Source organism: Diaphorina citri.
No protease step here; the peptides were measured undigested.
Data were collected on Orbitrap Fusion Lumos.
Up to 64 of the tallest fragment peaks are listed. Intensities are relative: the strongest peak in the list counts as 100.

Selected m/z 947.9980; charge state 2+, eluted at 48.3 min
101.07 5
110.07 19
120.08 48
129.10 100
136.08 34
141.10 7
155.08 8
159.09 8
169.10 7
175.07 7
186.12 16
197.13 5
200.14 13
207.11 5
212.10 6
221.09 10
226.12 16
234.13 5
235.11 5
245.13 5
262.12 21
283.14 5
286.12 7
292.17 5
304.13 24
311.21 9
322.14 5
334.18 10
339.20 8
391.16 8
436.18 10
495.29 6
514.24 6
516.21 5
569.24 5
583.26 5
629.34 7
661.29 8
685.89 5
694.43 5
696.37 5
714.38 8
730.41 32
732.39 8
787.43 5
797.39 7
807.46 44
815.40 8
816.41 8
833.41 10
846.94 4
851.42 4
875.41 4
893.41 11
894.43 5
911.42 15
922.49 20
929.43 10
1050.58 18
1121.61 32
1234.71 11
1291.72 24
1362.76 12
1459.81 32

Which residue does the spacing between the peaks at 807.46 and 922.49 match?
A residue mass of 115.03, that of aspartate (D), matches the observed gap of 115.03.

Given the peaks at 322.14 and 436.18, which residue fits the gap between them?
For a gap of 114.04, the match is asparagine (N), with residue mass 114.04.

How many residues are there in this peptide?
A total of 18 residues.

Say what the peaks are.
807.46 = y7 | 922.49 = y8 | 1050.58 = y9 | 1121.61 = y10 | 1234.71 = y11 | 1291.72 = y12 | 1362.76 = y13 | 1459.81 = y14 | 730.41 = y14++ | 787.43 = y15++ | 175.07 = b2 | 322.14 = b3 | 436.18 = b4 | 661.29 = b7 | 846.94 = b16++ | 304.13 = b3-H2O | 516.21 = b5-NH3 | 141.10 = PA-CO internal | 169.10 = PA internal | 200.14 = AK internal | 207.11 = SF-CO internal | 212.10 = NP internal | 226.12 = PAG internal | 234.13 = FN-CO internal | 235.11 = SF internal | 245.13 = MI internal | 262.12 = FN internal | 283.14 = NPA internal | 339.20 = PAGL internal | 120.08 = Imm-F

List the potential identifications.
* SSFNPAGLAKDGFRMILA - 0.99

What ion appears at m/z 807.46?
That's y7 at m/z 807.46, in other words the last 7 residues (GFRMILA), charge 1+.

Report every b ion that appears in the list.
b2, b3, b4, b7 and b16.

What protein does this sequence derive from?
Keratin-associated protein 5-4-like (LOC113470498, A0A3Q0J8M7), residues 39 to 56.